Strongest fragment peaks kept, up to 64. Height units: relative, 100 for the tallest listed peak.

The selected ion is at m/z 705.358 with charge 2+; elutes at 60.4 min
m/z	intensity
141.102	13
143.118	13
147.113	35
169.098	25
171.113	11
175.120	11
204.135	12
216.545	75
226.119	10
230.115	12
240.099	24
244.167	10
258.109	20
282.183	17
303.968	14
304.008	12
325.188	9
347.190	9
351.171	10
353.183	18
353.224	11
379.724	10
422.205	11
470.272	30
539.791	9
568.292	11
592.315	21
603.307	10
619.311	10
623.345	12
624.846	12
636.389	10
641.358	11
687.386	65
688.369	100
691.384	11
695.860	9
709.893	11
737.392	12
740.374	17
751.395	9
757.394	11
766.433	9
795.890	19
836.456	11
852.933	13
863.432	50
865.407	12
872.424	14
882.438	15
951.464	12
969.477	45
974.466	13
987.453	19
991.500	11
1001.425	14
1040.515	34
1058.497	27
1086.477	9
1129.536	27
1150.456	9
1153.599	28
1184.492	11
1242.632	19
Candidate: LGFTQGDVGLAM[Oxidation]GK (almost certain)
Modifications: oxidation on M12
Chemical formula: C61H100N16O20S
Theoretical neutral mass: 1408.7021 Da
Intensity explained: 16%
Backbone bonds with an ion: 9 of 13
Observed mass: 1408.701 Da
Order not shown by the fragments: L1-G2, F3-T4, G6-D7, G9-L10
Assignments: 863.432: y9, 147.113: y1, 592.315: y6, 974.466: y10-NH3, 143.118: a2, 204.135: y2, 991.500: y10, 691.384: y7, 171.113: b2, 422.205: y4, 351.171: y3
Apparently also in the isolation window: EQLASMQYLAEK [z=2] - 258.109: b2, 623.345: y5, 882.438: y7, 969.477: y8, 1040.515: y9, 1153.599: y10

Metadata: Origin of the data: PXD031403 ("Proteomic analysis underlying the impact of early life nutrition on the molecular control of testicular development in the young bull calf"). Sampled organism(s): Bos taurus. Conditions of this sample: material: testes parenchyma. Protease: trypsin. The spectra come from Q Exactive, and fragmentation was by HCD.